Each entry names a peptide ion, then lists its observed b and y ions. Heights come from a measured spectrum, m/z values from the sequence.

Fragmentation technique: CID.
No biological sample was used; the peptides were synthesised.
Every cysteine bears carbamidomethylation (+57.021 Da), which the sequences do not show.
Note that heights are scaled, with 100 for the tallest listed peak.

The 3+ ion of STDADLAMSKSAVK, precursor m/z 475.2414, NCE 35
147.113   1 y1
159.113   1 y3^2+
189.087   6 b2
246.181   1 y2
304.114   1 b3
310.192   1 y6^2+
317.218   1 y3
375.151   2 b4
375.713   2 y7^2+
404.250   1 y4
411.231   2 y8^2+
467.773   3 y9^2+
490.178   1 b5
525.287   4 y10^2+
532.345   1 y5
560.805   6 y11^2+
603.262   1 b6
618.319   100 y12^2+
619.377   10 y6
639.306   1 b13^2+
668.842   4 y13^2+
674.299   7 b7
750.418   1 y7
805.340   1 b8
821.455   1 y8
892.372   1 b9
934.539   1 y9
1020.467   1 b10
1178.536   1 b12

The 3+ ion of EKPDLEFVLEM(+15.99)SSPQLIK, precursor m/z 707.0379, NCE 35
251.173   1 y4^2+
258.145   2 b2
260.197   7 y2
292.158   1 b5^2+
299.700   1 y5^2+
343.216   1 y6^2+
355.198   2 b3
373.281   8 y3
430.213   2 b7^2+
460.250   6 y8^2+
470.225   4 b4
479.748   8 b8^2+
501.340   3 y4
524.771   6 y9^2+
536.290   6 b9^2+
581.313   24 y10^2+
583.309   8 b5
598.392   44 y5
600.811   12 b10^2+
630.847   5 y11^2+
674.329   27 b11^2+
685.424   56 y6
712.351   4 b6
717.845   4 b12^2+
761.361   21 b13^2+
768.903   3 y13^2+
772.456   31 y7
809.887   6 b14^2+
825.445   4 y14^2+
859.420   8 b7
882.958   27 y15^2+
919.492   23 y8
930.458   30 b16^2+
931.484   26 y16^2+
958.488   19 b8
987.000   100 b17^2+
995.532   2 y17^2+
1048.534   18 y9
1071.572   13 b9
1161.618   6 y10
1200.615   5 b10
1260.687   1 y11
1347.650   1 b11
1407.755   1 y12
1434.682   1 b12
1521.714   1 b13
1746.825   1 b15

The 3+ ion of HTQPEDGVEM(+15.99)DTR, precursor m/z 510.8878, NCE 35
175.119   3 y1
184.090   1 b3^2+
196.100   1 y3^2+
232.616   2 b4^2+
239.114   1 b2
269.618   3 y4^2+
276.167   9 y2
297.138   9 b5^2+
334.139   33 y5^2+
354.651   5 b6^2+
367.172   13 b3
383.162   19 b7^2+
383.674   19 y6^2+
391.194   10 y3
412.184   11 y7^2+
432.696   53 b8^2+
464.225   2 b4
469.698   14 y8^2+
497.217   20 b9^2+
534.219   1 y9^2+
538.229   27 y4
570.735   10 b10^2+
582.745   6 y10^2+
593.268   11 b5
628.248   6 b11^2+
646.775   1 y11^2+
667.272   100 y5
678.772   10 b12^2+
697.299   1 y12^2+
708.295   9 b6
765.316   38 b7
766.340   15 y6
823.361   3 y7
864.385   18 b8
938.388   6 y8
993.427   2 b9

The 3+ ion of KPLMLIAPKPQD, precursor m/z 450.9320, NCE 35
134.045   2 y1
170.123   1 b3^2+
226.155   1 b2
235.643   1 b4^2+
244.129   1 y4^2+
262.103   1 y2
292.185   1 b5^2+
292.656   29 y5^2+
328.174   29 y6^2+
339.239   1 b3
348.727   13 b6^2+
359.156   1 y3
384.246   90 b7^2+
384.716   90 y7^2+
432.772   3 b8^2+
470.280   2 b4
487.251   2 y4
496.820   1 b9^2+
545.346   1 b10^2+
563.320   1 y10^2+
583.364   20 b5
584.304   100 y5
609.376   34 b11^2+
655.341   21 y6
696.448   28 b6
767.485   11 b7
768.425   7 y7
992.633   1 b9
1089.685   1 b10

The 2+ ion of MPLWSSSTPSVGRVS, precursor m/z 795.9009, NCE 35
229.101   1 b2
342.185   21 b3
351.201   1 y7^2+
361.219   1 y3
418.241   20 y4
445.241   1 y9^2+
517.309   5 y5
528.264   14 b4
532.273   1 y11^2+
604.341   5 y6
615.296   7 b5
625.312   3 y12^2+
681.854   4 y13^2+
693.845   15 b13^2+
701.394   100 y7
702.328   32 b6
730.381   17 y14^2+
743.380   43 b14^2+
802.442   13 y8
889.474   25 y9
890.408   15 b8
976.506   43 y10
987.460   1 b9
1063.538   97 y11
1074.492   2 b10
1173.561   7 b11
1230.582   1 b12
1249.617   37 y12
1362.701   9 y13
1386.683   1 b13
1459.754   2 y14

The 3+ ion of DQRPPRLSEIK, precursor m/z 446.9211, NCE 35
147.113   3 y1
195.123   1 y3^2+
200.601   1 b3^2+
244.093   1 b2
249.127   1 b4^2+
260.197   21 y2
295.181   1 y5^2+
297.653   1 b5^2+
373.232   1 y6^2+
375.704   1 b6^2+
389.239   1 y3
400.194   1 b3
421.758   1 y7^2+
432.246   1 b7^2+
470.285   3 y8^2+
475.762   1 b8^2+
476.271   1 y4
497.247   1 b4
540.283   100 b9^2+
548.335   2 y9^2+
589.356   1 y5
594.299   1 b5
596.825   10 b10^2+
612.365   1 y10^2+
745.457   1 y6
750.401   1 b6
842.509   1 y7
939.562   1 y8
950.517   1 b8
1079.559   1 b9

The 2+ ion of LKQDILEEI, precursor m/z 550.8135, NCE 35
242.186   12 b2
243.140   53 b4^2+
261.145   26 y2
356.224   1 b6^2+
370.245   4 b3
390.187   22 y3
420.745   5 b7^2+
485.266   87 b8^2+
485.272   87 b4
494.271   25 y8^2+
503.271   84 y4
598.356   100 b5
616.355   8 y5
711.440   68 b6
731.382   2 y6
840.483   74 b7
859.441   21 y7
969.525   32 b8
987.536   3 y8

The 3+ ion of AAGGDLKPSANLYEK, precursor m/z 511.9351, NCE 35
147.113   1 y1
200.103   1 b3
220.113   1 y3^2+
257.124   1 b4
276.155   1 y2
307.169   1 b7^2+
333.676   1 y5^2+
369.195   1 y6^2+
372.151   1 b5
399.211   1 b9^2+
412.711   1 y7^2+
434.730   1 b10^2+
439.219   1 y3
461.237   1 y8^2+
485.235   5 b6
491.751   4 b11^2+
525.285   2 y9^2+
548.293   1 b12^2+
552.303   1 y4
581.827   4 y10^2+
613.330   1 b7
629.825   1 b13^2+
639.340   5 y11^2+
666.346   1 y5
667.851   7 y12^2+
694.346   1 b14^2+
696.362   100 y13^2+
710.383   1 b8
731.880   5 y14^2+
737.383   1 y6
797.415   1 b9
824.415   1 y7
868.452   1 b10
921.468   1 y8
1049.563   1 y9